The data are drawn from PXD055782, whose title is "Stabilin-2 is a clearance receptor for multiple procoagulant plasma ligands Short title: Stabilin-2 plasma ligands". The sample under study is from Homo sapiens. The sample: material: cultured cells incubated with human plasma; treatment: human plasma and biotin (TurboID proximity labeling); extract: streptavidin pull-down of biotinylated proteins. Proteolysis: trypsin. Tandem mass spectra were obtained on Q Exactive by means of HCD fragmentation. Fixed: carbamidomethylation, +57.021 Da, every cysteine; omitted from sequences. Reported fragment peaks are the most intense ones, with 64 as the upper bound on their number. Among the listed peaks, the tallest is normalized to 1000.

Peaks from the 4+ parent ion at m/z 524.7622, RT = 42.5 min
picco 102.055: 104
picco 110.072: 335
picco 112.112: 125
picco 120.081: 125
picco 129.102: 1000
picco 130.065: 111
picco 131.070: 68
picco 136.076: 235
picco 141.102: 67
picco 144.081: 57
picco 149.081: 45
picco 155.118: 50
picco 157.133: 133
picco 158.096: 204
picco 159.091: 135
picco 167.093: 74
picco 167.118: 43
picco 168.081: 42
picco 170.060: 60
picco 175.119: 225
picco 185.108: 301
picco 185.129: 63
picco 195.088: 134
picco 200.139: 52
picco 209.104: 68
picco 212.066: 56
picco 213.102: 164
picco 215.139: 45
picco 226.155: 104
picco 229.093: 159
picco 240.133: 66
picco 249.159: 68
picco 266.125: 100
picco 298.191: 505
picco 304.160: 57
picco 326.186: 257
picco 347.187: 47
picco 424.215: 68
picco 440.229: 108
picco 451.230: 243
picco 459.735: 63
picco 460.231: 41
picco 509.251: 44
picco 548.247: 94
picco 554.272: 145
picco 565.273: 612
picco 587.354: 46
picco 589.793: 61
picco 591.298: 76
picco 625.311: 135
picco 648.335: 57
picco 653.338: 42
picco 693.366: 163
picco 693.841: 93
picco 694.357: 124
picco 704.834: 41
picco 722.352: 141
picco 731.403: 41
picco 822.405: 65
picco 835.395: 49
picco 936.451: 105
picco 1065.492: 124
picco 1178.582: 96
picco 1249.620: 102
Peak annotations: 175.119 = y1 +R; 304.160 = y2 +E; 451.230 = y3 +F; 565.273 = y4 +N; 693.366 = y5 +K; 347.187 = y5²⁺; 822.405 = y6 +E; 936.451 = y7 +N; 1065.492 = y8 +E; 1178.582 = y9 +L; 589.793 = y9²⁺; 1249.620 = y10 +A; 625.311 = y10²⁺; 693.841 = y11²⁺ +H; 722.352 = y12²⁺ +G; 326.186 = b2 +[Delta:H(2)C(2)]-LW; 440.229 = b3 +N; 554.272 = b4 +N; 653.338 = b5 +V; 424.215 = b7²⁺ +GH; 459.735 = b8²⁺ +A; 548.247 = y4-NH3; 112.112 = a1; 298.191 = a2; 157.133 = internal-AL-CO; 167.093 = internal-GH-CO; 185.129 = internal-AL; 195.088 = internal-GH; 209.104 = internal-HA; 229.093 = internal-NN; 266.125 = internal-GHA; 102.055 = immonium E; 110.072 = immonium H; 120.081 = immonium F; 159.091 = immonium W
Interpretation: [Delta:H(2)C(2)]-LWNNVGHALENEKNFER [fairly confident, 85%]
Theoretical neutral mass: 2095.0235 Da
Bond coverage: 15 of 16
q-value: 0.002
Residues the ladder does not order: L1-W2